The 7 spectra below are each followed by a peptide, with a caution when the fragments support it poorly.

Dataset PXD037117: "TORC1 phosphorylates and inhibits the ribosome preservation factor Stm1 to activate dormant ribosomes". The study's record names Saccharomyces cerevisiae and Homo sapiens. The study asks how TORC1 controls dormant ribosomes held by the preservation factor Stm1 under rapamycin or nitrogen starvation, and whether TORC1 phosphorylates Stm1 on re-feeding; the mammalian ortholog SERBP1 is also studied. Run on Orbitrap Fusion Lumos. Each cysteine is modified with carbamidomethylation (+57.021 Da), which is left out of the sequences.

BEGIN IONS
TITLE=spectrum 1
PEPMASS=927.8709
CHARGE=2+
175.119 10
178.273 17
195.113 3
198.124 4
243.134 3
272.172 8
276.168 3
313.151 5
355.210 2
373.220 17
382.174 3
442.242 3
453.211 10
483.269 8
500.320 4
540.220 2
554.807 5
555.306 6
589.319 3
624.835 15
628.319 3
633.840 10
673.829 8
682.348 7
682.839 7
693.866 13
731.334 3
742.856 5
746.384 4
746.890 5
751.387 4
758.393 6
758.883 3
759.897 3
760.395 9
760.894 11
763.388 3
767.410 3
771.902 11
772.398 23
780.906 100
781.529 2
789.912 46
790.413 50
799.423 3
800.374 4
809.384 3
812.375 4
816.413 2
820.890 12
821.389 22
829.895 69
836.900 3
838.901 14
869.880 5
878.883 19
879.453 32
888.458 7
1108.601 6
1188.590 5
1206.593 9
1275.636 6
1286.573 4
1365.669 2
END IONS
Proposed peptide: S(ph)KDAS(ph)PINRWS(ph)PTR
Chance of being right: 0.99
Could also be: none found
Modified residues: phosphorylation on S1, phosphorylation on S5 and phosphorylation on S11
Assigned peaks:
878.883,precursor-H3PO4++
373.220,y3
175.119,y1
1206.593,y9
673.829,y11-H3PO4++
555.306,y9-H3PO4++ iso1
1108.601,y9-H3PO4
554.807,y9-H3PO4++
313.151,b3-H3PO4
198.124,b2-H3PO4
628.319,y5-H3PO4
731.334,y12-H3PO4++
442.242,y4-H3PO4
276.168,y2
355.210,y3-H2O
540.220,y4

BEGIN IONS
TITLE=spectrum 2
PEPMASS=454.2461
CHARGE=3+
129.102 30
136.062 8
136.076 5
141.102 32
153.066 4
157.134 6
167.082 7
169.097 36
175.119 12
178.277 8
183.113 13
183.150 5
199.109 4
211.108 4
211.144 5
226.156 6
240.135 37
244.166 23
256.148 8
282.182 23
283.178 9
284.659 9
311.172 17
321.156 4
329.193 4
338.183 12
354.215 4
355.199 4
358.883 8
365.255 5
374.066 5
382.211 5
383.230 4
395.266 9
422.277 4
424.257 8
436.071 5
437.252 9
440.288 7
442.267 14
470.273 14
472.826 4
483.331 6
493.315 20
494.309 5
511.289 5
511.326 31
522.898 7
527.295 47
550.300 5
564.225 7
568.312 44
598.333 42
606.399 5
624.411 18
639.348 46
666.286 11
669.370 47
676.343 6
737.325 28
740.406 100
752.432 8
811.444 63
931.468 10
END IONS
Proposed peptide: KTPLALAGS(ph)PTPK
Chance of being right: 0.99
Could also be: none found
Modified residues: phosphorylation on S9
Assigned peaks:
639.348,y7-H3PO4
568.312,y6-H3PO4
511.326,b5
129.102,y1-H2O
737.325,y7
244.166,y2
282.182,internal-PLA
493.315,b5-H2O
624.411,b6
442.267,y4
666.286,y6
395.266,internal-PLAL
284.659,y6-H3PO4++
424.257,y4-H2O
752.432,y8-H3PO4
256.148,y5-H3PO4++
440.288,b4
483.331,a5
226.156,y2-H2O
511.289,y5-H3PO4
494.309,b5-H2O iso1
606.399,b6-H2O
383.230,internal-TPLA
422.277,b4-H2O

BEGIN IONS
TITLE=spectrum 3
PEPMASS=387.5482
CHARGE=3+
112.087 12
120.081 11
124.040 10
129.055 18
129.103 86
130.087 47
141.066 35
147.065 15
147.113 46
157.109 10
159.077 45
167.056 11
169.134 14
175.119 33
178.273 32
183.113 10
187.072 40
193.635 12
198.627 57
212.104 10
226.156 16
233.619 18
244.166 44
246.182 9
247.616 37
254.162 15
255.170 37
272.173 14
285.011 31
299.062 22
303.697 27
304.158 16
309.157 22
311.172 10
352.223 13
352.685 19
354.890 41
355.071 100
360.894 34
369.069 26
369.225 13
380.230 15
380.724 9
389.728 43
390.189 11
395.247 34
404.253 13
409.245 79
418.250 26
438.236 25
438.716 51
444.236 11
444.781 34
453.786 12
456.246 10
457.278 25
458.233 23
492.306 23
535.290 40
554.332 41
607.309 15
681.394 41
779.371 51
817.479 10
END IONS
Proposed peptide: RRT(ph)LPPNVK
Chance of being right: 0.99
Could also be: none found
Modified residues: phosphorylation on T3
Assigned peaks:
129.103,y1-H2O
409.245,b7-H3PO4++
198.627,b3-H3PO4++
130.087,y1-NH3
147.113,y1
354.890,precursor-H3PO4+++
554.332,y5
255.170,b4-H3PO4++
247.616,b3++
303.697,b5-H3PO4++
457.278,y4
458.233,b7++
309.157,internal-PPN
352.685,b5++
304.158,b4++
607.309,b4
352.223,b6-H3PO4++
112.087,imm R-NH3
817.479,b7-H3PO4
311.172,internal-PNV
157.109,b2++
246.182,y2

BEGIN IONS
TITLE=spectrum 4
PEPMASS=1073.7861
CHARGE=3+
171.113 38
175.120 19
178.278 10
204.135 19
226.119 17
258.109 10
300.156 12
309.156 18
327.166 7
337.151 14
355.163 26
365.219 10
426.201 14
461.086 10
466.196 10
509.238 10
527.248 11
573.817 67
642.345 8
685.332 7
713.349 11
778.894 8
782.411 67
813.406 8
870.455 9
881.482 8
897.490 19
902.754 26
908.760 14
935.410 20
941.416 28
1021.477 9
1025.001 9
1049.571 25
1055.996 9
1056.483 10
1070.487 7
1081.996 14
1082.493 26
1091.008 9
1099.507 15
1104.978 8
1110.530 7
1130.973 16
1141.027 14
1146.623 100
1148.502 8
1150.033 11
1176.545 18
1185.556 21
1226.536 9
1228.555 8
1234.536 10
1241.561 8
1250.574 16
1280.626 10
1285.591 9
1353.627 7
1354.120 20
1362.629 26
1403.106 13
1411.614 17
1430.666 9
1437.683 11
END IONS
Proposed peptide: VAEPGAEATSS(ph)TGEES(ph)GSEHPPAVPMHNKR
Chance of being right: 0.70
Could also be: VAEPGAEATSS(ph)TGEESGS(ph)EHPPAVPMHNKR (0.10); VAEPGAEATS(ph)STGEES(ph)GSEHPPAVPMHNKR (0.05)
Assigned peaks, taking the likeliest candidate:
1146.623,y10
782.411,y6
573.817,y10++
171.113,b2
355.163,internal-AEPG
1049.571,y9
175.120,y1
226.119,internal-PGA
1411.614,y27-H3PO4++
426.201,internal-PGAEA
300.156,b3
527.248,internal-PGAEAT
1234.536,y23-H3PO4++
258.109,internal-GAE
365.219,internal-PPAV
1021.477,y19-H3PO4++
778.894,y14++
881.482,y7
642.345,y11++
1148.502,y21-H3PO4++
813.406,y15-H3PO4++
1104.978,y20-H3PO4++

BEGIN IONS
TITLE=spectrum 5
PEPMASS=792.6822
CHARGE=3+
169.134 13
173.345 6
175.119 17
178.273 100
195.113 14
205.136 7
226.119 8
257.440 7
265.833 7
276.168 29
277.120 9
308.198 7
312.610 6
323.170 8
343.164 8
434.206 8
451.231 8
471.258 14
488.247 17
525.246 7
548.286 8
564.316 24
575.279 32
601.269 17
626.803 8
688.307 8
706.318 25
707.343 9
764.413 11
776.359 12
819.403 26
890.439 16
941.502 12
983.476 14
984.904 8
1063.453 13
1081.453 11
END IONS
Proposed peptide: no confident match

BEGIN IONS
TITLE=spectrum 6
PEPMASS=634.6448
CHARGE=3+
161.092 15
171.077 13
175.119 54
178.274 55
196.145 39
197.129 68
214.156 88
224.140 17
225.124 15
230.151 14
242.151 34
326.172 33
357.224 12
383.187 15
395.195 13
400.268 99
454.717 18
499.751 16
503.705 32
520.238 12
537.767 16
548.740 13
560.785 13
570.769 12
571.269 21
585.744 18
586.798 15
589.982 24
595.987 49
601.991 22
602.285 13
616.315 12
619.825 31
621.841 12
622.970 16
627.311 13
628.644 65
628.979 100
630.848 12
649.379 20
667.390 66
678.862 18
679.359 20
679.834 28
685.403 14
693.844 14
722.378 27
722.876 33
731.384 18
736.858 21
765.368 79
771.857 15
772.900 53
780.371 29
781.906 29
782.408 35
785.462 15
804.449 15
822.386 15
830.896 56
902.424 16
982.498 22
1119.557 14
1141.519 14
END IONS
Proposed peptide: QLTSNTVQQHPST(ph)PKR
Chance of being right: 0.85
Could also be: QLTSNTVQQHPS(ph)TPKR (0.15)
Modified residues: phosphorylation on T13
Assigned peaks, taking the likeliest candidate:
628.979,precursor-H2O+++ iso1
400.268,y3
214.156,a2
765.368,y6
667.390,y6-H3PO4
628.644,precursor-H2O+++
830.896,y14++
175.119,y1
782.408,y14-H3PO4++ iso1
242.151,b2
326.172,b3-NH3
780.371,y13++
781.906,y14-H3PO4++
679.834,y11++
601.991,precursor-H3PO4+++
982.498,b9-H2O
571.269,y9-NH3++
736.858,y12++
731.384,y13-H3PO4++
224.140,b2-H2O
902.424,y7
804.449,y7-H3PO4
225.124,b2-NH3
822.386,y14-NH3++
383.187,y6++
771.857,y13-NH3++
1141.519,y9-NH3
1119.557,b10-H2O
627.311,b6-H2O
630.848,y11-H3PO4++
570.769,y9-H2O++

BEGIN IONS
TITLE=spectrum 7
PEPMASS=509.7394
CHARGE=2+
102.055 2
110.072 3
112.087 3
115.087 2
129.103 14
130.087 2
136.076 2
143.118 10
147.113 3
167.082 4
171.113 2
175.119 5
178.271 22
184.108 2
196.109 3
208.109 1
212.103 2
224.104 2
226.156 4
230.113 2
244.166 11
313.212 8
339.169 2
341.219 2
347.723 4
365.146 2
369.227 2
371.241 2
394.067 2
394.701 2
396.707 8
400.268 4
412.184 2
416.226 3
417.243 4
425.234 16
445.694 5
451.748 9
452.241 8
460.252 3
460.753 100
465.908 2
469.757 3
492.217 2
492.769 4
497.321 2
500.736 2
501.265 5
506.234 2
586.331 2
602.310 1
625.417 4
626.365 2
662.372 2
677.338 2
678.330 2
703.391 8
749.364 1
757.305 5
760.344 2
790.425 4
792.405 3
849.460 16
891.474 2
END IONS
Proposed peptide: no confident match